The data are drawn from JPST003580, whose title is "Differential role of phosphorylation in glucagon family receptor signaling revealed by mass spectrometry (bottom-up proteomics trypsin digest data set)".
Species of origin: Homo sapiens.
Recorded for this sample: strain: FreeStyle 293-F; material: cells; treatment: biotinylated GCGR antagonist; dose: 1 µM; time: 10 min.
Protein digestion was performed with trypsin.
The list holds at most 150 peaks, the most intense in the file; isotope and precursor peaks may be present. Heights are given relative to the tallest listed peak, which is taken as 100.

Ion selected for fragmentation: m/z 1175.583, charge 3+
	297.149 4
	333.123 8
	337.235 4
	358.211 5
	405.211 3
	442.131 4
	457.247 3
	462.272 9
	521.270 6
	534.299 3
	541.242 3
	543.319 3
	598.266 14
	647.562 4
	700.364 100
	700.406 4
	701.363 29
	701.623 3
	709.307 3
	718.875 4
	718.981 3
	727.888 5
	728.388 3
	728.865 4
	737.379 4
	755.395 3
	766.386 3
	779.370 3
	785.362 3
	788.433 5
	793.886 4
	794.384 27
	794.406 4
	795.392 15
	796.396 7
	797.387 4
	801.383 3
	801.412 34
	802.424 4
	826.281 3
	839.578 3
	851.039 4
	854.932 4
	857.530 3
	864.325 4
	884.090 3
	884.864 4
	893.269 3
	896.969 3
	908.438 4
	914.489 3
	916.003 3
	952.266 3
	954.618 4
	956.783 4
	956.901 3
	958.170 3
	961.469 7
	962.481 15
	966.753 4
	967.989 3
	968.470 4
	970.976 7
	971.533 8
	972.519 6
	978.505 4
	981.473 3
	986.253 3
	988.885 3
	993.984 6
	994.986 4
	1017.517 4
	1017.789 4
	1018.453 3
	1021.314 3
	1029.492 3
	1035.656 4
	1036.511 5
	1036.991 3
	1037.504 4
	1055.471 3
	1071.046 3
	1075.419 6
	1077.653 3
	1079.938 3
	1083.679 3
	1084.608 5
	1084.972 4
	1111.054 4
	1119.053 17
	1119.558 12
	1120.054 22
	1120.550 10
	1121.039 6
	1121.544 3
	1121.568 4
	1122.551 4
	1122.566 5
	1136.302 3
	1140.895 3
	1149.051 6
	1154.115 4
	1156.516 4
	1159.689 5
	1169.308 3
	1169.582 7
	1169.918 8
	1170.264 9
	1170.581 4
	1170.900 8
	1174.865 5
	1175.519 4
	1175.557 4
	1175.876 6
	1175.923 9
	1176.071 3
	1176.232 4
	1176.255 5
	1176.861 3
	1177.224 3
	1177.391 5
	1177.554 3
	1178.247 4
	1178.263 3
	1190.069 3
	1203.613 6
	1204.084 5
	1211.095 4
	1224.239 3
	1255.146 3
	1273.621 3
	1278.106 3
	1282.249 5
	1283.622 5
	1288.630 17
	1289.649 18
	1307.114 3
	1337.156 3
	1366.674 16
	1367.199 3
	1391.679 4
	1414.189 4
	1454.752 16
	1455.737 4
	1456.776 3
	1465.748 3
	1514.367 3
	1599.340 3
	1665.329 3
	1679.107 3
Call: [Carbamidomethyl]-GAM[Oxidation]PPAPVPAGTPAPPGPATMMPDGTLGLTPPTTER
Reliability: tentative
Precursor neutral mass: 3523.727 Da
Fragment matches: 333.123 b3, 405.211 y3, 462.272 int. PPAPV, 521.270 int. PPGPAT, 534.299 y10-NH3^2+, 598.266 b6, 700.364 y6, 701.363 y6 M+1, 718.875 y14-H2O^2+, 727.888 y14^2+, 728.388 y14^2+ M+1, 794.384 b8, 795.392 b8 M+1, 796.396 b8 M+2, 801.412 y7, 914.489 y8, 962.481 b10, 971.533 y9, 1084.608 y10, 1119.053 y22^2+, 1119.558 y22^2+ M+1, 1120.054 y22^2+ M+2, 1120.550 y22^2+ M+3, 1169.582 prec-H2O^3+, 1169.918 prec-H2O^3+ M+1, 1273.621 y26-NH3^2+, 1288.630 b14, 1454.752 y14, 1455.737 y30-NH3^2+